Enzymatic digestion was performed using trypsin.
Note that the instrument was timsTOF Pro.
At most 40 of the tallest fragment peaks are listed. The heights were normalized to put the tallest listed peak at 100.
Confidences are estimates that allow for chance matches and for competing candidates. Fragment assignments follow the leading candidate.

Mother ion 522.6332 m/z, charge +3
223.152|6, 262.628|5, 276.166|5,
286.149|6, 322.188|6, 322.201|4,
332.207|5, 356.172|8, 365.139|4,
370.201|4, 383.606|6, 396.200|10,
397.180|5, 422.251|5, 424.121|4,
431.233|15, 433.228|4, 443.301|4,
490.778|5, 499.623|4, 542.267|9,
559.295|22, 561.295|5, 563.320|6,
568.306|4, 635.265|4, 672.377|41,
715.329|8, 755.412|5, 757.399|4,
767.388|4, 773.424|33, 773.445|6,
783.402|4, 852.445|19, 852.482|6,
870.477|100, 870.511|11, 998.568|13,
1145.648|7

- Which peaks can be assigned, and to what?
  - 286.15: y2-NH3
- 322.19: b3
- 431.23: y3
- 490.78: y8-H2O 2+
- 542.27: y4-NH3
- 559.30: y4
- 568.31: int. PTLQQ
- 672.38: y5
- 755.41: y6-H2O
- 773.42: y6
- 852.48: y7-H2O
- 870.48: y7
- 998.57: y8
- 1145.65: y9

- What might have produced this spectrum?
  AHIVFKPTLQQQR
ID confidence: 0.99
Other contenders: none found

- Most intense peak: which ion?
  Identity of m/z 870.477: y7 - the last 7 residues (PTLQQQR), charge 1+.

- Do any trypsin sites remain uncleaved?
  Zero.

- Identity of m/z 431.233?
  m/z 431.233 is labelled y3, which refers to the last 3 residues (QQR), charge 1+.

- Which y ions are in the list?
  y3, y4, y5, y6, y7, y8 and y9.